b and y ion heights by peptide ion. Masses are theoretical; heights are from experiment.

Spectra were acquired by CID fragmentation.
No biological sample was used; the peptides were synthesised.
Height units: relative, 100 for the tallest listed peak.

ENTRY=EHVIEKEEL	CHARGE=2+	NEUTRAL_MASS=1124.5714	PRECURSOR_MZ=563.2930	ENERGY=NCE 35
(240.134 2) b4(2+),
(261.145 3) y2,
(267.109 42) b2,
(366.177 56) b3,
(368.703 5) b6(2+),
(390.187 3) y3,
(433.224 21) b7(2+),
(479.261 16) b4,
(497.746 57) b8(2+),
(498.772 26) y8(2+),
(518.282 35) y4,
(608.304 13) b5,
(647.325 59) y5,
(736.399 4) b6,
(760.409 100) y6,
(859.477 86) y7,
(865.441 6) b7,
(994.484 5) b8

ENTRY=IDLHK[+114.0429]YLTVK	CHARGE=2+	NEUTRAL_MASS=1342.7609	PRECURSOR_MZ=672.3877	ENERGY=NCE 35
(229.118 2) b2,
(246.181 4) y2,
(312.192 1) y5(2+),
(342.202 3) b3,
(347.229 9) y3,
(361.203 1) b5(2+),
(433.261 2) y6(2+),
(442.735 3) b6(2+),
(460.313 5) y4,
(479.261 7) b4,
(499.277 2) b7(2+),
(501.790 37) y7(2+),
(549.801 11) b8(2+),
(558.332 100) y8(2+),
(599.335 8) b9(2+),
(615.846 46) y9(2+),
(623.376 21) y5,
(721.399 9) b5,
(865.514 32) y6,
(884.462 7) b6,
(997.547 11) b7,
(1002.573 9) y7,
(1098.594 5) b8,
(1115.657 2) y8,
(1197.663 15) b9

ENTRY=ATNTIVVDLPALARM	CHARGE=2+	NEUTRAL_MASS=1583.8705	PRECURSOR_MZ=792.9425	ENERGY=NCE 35
(306.159 6) y2,
(377.197 8) y3,
(386.231 2) y7(2+),
(388.183 3) b4,
(443.744 3) y8(2+),
(490.281 3) y4,
(493.279 1) y9(2+),
(501.267 19) b5,
(561.318 4) y5,
(599.355 4) y11(2+),
(600.335 18) b6,
(649.879 4) y12(2+),
(658.370 85) y6,
(699.404 15) b7,
(706.900 5) y13(2+),
(718.417 45) b14(2+),
(757.424 14) y14(2+),
(771.455 30) y7,
(814.430 8) b8,
(886.482 41) y8,
(927.515 24) b9,
(985.550 45) y9,
(1024.567 5) b10,
(1084.618 100) y10,
(1095.604 3) b11,
(1197.702 7) y11,
(1208.688 9) b12,
(1279.726 6) b13,
(1298.750 1) y12

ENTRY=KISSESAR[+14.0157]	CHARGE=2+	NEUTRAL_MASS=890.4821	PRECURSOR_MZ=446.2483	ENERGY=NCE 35
(189.135 8) y1,
(242.186 9) b2,
(260.172 3) y2,
(273.150 2) b5(2+),
(329.218 2) b3,
(347.204 9) y3,
(352.185 5) b7(2+),
(382.201 3) y7(2+),
(416.250 12) b4,
(476.246 3) y4,
(545.293 3) b5,
(563.278 11) y5,
(632.325 5) b6,
(650.310 100) y6,
(703.362 7) b7,
(763.394 57) y7

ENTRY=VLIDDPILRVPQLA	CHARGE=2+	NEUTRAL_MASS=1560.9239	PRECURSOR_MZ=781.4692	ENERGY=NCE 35
(326.244 2) b3,
(428.250 49) y4,
(441.271 3) b4,
(527.319 15) y5,
(556.298 10) b5,
(567.848 3) b10(2+),
(616.374 4) b11(2+),
(653.350 4) b6,
(675.393 8) y12(2+),
(680.403 42) b12(2+),
(683.420 44) y6,
(731.935 2) y13(2+),
(736.945 73) b13(2+),
(766.435 11) b7,
(796.504 8) y7,
(879.519 25) b8,
(909.588 2) y8,
(1006.641 19) y9,
(1035.620 22) b9,
(1121.668 7) y10,
(1134.688 100) b10,
(1236.695 7) y11,
(1349.779 2) y12,
(1359.799 2) b12

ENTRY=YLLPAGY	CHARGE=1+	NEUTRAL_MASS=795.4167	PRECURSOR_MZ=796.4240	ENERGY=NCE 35
(310.140 2) y3,
(407.193 100) y4,
(487.292 2) b4,
(520.277 18) y5,
(558.329 6) b5,
(615.350 18) b6

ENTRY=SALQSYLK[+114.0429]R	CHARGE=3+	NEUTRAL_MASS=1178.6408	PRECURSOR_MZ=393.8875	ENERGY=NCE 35
(159.076 14) b2,
(175.119 6) y1,
(209.132 2) y2(2+),
(265.674 6) y3(2+),
(272.160 5) b3,
(347.206 7) y4(2+),
(417.257 15) y2,
(454.751 13) y6(2+),
(487.251 4) b5,
(503.272 4) b8(2+),
(511.293 100) y7(2+),
(530.341 15) y3,
(546.812 9) y8(2+),
(650.314 3) b6,
(693.404 2) y4,
(780.436 7) y5

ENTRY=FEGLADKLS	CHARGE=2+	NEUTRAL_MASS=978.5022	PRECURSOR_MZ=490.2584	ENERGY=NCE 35
(219.134 3) y2,
(231.632 2) y4(2+),
(277.118 48) b2,
(334.140 13) b3,
(347.229 5) y3,
(352.203 1) y7(2+),
(381.195 3) b7(2+),
(416.724 3) y8(2+),
(437.737 27) b8(2+),
(447.224 23) b4,
(462.256 25) y4,
(518.261 7) b5,
(533.293 53) y5,
(633.288 6) b6,
(646.377 6) y6,
(703.398 100) y7,
(761.383 14) b7,
(832.441 4) y8,
(874.467 36) b8

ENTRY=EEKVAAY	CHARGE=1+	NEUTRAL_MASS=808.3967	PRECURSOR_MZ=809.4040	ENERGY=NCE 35
(387.187 14) b3,
(423.224 3) y4,
(486.256 66) b4,
(551.319 29) y5,
(557.293 52) b5,
(628.330 100) b6,
(680.361 18) y6

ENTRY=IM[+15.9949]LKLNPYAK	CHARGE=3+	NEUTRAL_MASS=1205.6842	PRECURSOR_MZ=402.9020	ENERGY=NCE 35
(147.113 1) y1,
(218.150 2) y2,
(239.637 26) y4(2+),
(261.127 8) b2,
(296.658 2) y5(2+),
(365.220 100) b6(2+),
(374.211 10) b3,
(381.213 6) y3,
(413.746 1) b7(2+),
(417.248 3) y7(2+),
(473.790 11) y8(2+),
(478.266 94) y4,
(495.278 3) b8(2+),
(530.797 2) b9(2+),
(547.307 17) y9(2+),
(592.309 3) y5,
(729.433 7) b6

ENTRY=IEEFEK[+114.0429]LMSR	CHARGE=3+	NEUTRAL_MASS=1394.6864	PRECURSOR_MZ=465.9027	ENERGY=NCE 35
(175.119 6) y1,
(197.099 5) y3(2+),
(243.134 41) b2,
(253.641 4) y4(2+),
(262.151 31) y2,
(372.177 16) b3,
(374.710 41) y5(2+),
(393.191 89) y3,
(439.232 11) y6(2+),
(445.716 22) b6(2+),
(502.258 17) b7(2+),
(506.276 57) y4,
(512.766 25) y7(2+),
(519.245 14) b4,
(567.779 66) b8(2+),
(577.287 100) y8(2+),
(641.808 58) y9(2+),
(648.288 22) b5,
(748.413 5) y5,
(877.456 2) y6,
(890.425 7) b6,
(1003.509 2) b7